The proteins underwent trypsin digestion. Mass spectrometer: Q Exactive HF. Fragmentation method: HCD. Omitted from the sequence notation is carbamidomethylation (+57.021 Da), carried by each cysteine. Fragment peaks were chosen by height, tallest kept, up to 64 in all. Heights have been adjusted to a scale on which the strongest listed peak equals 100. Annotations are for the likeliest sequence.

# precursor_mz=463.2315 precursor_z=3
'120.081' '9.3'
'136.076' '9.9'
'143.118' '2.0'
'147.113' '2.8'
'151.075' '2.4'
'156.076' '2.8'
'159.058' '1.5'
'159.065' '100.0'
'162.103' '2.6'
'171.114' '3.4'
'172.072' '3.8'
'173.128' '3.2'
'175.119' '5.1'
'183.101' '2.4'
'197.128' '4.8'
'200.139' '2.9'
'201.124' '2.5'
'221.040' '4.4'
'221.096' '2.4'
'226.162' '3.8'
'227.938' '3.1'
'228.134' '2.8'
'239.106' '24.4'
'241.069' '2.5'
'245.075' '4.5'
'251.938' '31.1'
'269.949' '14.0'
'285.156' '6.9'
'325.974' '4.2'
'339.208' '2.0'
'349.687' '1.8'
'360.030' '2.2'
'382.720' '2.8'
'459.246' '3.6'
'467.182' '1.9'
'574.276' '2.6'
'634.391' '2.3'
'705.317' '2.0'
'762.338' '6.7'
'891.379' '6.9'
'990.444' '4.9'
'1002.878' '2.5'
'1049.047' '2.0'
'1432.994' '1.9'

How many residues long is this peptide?
12 residues long.

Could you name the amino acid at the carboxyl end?
R (arginine).

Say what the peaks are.
120.081 immonium F | 143.118 a2+ | 171.114 b2+ | 175.119 y1+ | 285.156 b3+ | 459.246 y3+ | 574.276 y4+ | 705.317 y5+ | 762.338 y6+ | 891.379 y7+ | 990.444 y8+

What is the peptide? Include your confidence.
LGNLVEGMDFHR
Match probability: 0.99

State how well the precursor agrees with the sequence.
By calculation the m/z is 463.2311, which means an error of +0.9 ppm.

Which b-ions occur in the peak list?
b2 and b3.

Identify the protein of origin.
Calcium/calmodulin-dependent protein kinase type II subunit beta (CAMK2B, Q13554), residues 573 to 584; it is shared, with other genes numbering 1.